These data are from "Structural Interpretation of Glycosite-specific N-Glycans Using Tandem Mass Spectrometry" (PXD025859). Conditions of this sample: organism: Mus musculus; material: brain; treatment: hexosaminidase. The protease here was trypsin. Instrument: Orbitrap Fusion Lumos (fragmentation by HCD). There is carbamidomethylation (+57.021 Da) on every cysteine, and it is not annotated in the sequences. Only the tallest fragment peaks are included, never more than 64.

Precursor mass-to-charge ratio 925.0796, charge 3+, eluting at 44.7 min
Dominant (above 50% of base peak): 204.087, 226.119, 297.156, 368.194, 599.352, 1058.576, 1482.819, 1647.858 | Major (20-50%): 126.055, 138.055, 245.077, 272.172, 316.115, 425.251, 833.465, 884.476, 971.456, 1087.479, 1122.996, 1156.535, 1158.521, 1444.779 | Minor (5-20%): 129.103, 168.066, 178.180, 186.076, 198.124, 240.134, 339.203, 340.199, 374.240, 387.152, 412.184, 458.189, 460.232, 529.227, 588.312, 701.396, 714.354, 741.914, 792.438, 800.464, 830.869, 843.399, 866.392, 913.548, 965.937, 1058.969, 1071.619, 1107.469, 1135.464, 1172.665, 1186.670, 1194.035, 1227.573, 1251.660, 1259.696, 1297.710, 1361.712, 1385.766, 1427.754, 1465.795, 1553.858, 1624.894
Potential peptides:
1. DEAAAAAGGEGAAAPGEQAGGAGAEGAAGGEPR plus a sodium ion in place of a proton (+21.982 Da), site not determined	90%
From protein: Myristoylated alanine-rich C-kinase substrate (Marcks, P26645)
Ions assigned: 226.119 (int. APG), 240.134 (int. AAP), 245.077 (b2), 272.172 (y2), 297.156 (int. AAPG), 316.115 (b3), 387.152 (b4), 458.189 (b5), 529.227 (b6), 714.354 (y8), 830.869 (y19++), 843.399 (y9), 866.392 (y20++), 965.937 (y23++), 971.456 (y11), 1058.969 (y25++), 1087.479 (y26++), 1122.996 (y27++), 1156.535 (y14), 1158.521 (y28++), 1194.035 (y29++), 1227.573 (y15)